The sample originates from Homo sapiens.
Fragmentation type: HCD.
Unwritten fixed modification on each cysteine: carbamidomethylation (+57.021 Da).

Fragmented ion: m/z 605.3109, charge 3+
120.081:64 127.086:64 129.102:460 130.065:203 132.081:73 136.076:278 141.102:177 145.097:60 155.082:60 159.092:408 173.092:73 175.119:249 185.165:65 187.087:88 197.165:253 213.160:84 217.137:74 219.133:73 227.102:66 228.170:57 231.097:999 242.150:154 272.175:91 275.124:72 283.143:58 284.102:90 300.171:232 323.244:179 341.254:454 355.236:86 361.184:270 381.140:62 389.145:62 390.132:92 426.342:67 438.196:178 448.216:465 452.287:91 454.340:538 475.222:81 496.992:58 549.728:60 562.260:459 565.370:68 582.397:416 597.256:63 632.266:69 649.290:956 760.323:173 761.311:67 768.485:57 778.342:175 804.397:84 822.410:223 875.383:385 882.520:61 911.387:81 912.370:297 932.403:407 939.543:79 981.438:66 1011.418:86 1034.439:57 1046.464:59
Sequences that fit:
1. KVIIQWNGPESNSGER (near certain)
Elemental formula: C78H124N24O26
Monoisotopic mass: 1812.9119 Da
Error: -0.5 ppm
Explained intensity: 58%
Cleavages seen: 13 of 15
Organism: Homo sapiens
Measured neutral mass: 1812.911 Da
Peak labels: y6 649.290, b4 454.340, y4 448.216, y5 562.260, b3 341.254, b5 582.397, imm. W 159.092, y9 932.403, y8 875.383, y3 361.184, y1 175.119, b3-H2O 323.244, y8 2+ 438.196, y7 778.342, y7-H2O 760.323, IQ internal 242.150, IIQ internal 355.236, VI internal 213.160, b8 939.543, y6-NH3 632.266, b5-NH3 565.370, a4 426.342, y7-NH3 761.311, PE internal 227.102, VI-CO internal 185.165, GP-CO internal 127.086, b7 882.520, GP internal 155.082, b2 228.170, b6 768.485